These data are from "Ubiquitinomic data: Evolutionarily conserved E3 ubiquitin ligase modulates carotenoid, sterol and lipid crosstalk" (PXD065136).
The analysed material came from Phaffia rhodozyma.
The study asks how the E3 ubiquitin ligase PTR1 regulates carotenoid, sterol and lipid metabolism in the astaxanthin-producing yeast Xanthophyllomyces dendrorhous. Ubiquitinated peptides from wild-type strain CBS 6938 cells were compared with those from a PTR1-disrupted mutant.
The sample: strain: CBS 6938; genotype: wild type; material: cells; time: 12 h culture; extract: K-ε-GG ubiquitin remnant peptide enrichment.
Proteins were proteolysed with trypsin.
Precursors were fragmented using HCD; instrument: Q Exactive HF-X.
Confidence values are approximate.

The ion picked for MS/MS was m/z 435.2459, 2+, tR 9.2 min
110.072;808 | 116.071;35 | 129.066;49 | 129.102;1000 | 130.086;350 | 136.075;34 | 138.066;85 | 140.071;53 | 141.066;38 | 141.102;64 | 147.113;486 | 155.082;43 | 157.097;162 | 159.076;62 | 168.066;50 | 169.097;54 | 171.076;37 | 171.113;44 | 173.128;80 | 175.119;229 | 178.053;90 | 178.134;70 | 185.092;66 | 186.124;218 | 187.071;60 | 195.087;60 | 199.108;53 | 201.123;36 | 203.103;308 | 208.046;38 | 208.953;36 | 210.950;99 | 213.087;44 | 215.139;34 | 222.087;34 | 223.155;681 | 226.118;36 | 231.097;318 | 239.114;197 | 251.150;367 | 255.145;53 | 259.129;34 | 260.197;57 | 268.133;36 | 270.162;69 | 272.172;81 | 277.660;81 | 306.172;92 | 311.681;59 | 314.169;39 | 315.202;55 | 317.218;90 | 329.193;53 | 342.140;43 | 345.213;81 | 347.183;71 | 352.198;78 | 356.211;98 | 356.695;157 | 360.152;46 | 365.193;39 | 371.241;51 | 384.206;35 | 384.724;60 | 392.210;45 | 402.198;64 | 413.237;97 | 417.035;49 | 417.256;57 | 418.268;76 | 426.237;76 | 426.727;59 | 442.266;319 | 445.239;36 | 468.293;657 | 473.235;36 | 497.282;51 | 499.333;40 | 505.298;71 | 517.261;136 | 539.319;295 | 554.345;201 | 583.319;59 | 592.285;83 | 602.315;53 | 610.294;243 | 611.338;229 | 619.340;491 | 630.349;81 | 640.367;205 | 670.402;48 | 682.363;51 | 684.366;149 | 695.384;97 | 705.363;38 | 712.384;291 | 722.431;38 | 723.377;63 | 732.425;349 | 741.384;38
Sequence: HINSTGLK
Match confidence: 99%
Could also be: none
Share of listed intensity explained: 43% | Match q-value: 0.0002 | Protein match: Mitochondrial carrier (A0A0F7SES4) | Residues: 188-195 | Species: Phaffia rhodozyma | Order not shown by the fragments: none
Peak labels:
129.102	y1-H2O
110.072	imm. H
223.155	a2
619.340	y6
147.113	y1
251.150	b2
130.086	y1-NH3
732.425	y7
610.294	b6
695.384	a7
317.218	y3
592.285	b6-H2O
418.268	y4
426.237	prec-H2O(2+)
505.298	y5
347.183	b3-H2O
723.377	b7
260.197	y2
602.315	y6-NH3
360.152	NSTG internal
365.193	b3
705.363	b7-H2O
268.133	b5-H2O(2+)
201.123	y4-NH3(2+)
Apparently also in the isolation window: TETPPPTK, charge 2, m/z 435.73; its peaks: b2 231.097, y3 345.213, y4 442.266, y5 539.319, y6 640.367